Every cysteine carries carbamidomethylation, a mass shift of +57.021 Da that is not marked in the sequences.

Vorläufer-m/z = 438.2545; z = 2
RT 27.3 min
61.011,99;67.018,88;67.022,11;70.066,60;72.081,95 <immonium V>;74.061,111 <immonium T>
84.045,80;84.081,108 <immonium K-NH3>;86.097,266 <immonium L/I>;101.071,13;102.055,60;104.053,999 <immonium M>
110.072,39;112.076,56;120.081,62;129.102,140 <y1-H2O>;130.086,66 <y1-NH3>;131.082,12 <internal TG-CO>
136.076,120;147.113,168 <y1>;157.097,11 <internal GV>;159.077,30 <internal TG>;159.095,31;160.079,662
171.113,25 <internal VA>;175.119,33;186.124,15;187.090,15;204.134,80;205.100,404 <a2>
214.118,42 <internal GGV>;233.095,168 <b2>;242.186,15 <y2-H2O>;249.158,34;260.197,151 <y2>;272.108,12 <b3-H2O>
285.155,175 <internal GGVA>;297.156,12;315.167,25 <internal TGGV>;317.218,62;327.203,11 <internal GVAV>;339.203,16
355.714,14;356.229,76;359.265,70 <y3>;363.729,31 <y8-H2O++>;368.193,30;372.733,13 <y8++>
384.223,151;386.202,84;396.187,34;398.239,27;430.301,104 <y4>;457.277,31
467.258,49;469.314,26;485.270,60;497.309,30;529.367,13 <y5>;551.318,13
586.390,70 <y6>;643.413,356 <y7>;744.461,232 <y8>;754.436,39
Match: MTGGVAVIK (prob. 99%)
Modified residues: none | Precursor mass error: -0.2 ppm | Cleavages seen: 8 of 8 | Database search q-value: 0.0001 | From protein: Heat shock protein HSP60 (TGGT1_247550, A0A125YNH1) | Protein's organism: Toxoplasma gondii | Order taken from the database: none

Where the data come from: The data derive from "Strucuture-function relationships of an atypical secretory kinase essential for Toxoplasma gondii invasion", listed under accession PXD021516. The sample originates from Toxoplasma gondii GT1. The protease here was trypsin. Data acquired on Q Exactive Plus.